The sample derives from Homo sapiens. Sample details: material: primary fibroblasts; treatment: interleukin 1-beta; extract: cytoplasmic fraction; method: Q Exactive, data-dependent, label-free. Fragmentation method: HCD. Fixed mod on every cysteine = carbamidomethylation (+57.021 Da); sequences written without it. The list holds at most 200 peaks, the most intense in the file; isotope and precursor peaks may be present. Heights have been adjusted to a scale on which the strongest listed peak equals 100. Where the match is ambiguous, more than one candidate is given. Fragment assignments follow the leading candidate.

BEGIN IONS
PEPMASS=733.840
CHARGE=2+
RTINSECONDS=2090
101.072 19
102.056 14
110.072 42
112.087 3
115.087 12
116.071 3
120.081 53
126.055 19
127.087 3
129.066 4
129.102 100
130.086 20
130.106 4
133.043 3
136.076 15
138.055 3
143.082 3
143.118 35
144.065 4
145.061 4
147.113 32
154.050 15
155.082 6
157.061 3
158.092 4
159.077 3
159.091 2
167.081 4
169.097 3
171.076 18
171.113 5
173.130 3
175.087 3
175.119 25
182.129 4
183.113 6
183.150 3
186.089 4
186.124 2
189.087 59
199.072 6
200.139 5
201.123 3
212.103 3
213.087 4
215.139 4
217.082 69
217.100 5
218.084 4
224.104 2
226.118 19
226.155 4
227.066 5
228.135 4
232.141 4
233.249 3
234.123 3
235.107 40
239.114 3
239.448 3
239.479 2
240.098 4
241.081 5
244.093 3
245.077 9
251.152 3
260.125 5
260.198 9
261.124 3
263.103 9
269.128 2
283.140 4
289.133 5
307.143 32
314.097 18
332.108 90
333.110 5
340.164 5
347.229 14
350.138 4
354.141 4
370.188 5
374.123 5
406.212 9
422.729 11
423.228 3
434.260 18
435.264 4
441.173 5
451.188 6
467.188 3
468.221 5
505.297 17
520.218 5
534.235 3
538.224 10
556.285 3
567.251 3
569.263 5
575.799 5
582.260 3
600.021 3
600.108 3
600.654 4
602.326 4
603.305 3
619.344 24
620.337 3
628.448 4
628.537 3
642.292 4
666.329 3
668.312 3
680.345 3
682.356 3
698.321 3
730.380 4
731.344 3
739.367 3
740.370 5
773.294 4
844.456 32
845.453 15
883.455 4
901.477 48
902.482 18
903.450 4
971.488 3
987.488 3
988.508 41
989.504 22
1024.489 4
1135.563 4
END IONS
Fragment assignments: y(1) = 147.113, y(2) = 260.198, y(3) = 347.229, y(4) = 434.260, y(5) = 505.297, y(6) = 619.344, y(8) = 844.456, y(8)++ = 422.729, y(9) = 901.477, y(10) = 988.508, y(11) = 1135.563, b(2) = 217.082, b(3) = 332.108, y(1)-H2O = 129.102, y(1)-NH3 = 130.086, y(7)-NH3 = 730.380, y(9)-H2O = 883.455, y(10)-NH3 = 971.488, b(2)-H2O = 199.072, b(3)-H2O = 314.097, a(2) = 189.087, int. GP-CO = 127.087, int. SG = 145.061, int. GP = 155.082, int. NA-CO = 158.092, int. AS = 159.077, int. SL-CO = 173.130, int. SL-H2O = 183.113, int. NA = 186.089, int. SL = 201.123, int. PQ = 226.118, int. ED-H2O = 227.066, int. FS = 235.107, int. ED = 245.077, int. DF = 263.103, int. GPQ = 283.140, int. PQN = 340.164, int. DFS = 350.138, Imm-Q = 101.072, Imm-E = 102.056, Imm-F = 120.081, y(1)-H2O isotope = 130.106, b(2) isotope = 218.084, b(3) isotope = 333.110, y(8)++ isotope = 423.228, y(4) isotope = 435.264, y(8) isotope = 845.453, y(9) isotope = 902.482, y(10) isotope = 989.504
Rank 1: SEDFSGPQNASSLK
Probability: 99%
PTMs: none
Elemental formula: C61H95N17O25
Calculated monoisotopic mass: 1465.6685 Da
Bond coverage: 11 of 13
Protein: Calpastatin (CAST, P20810)
Residues: 516-529
Species: Homo sapiens
Neutral mass: 1465.665 Da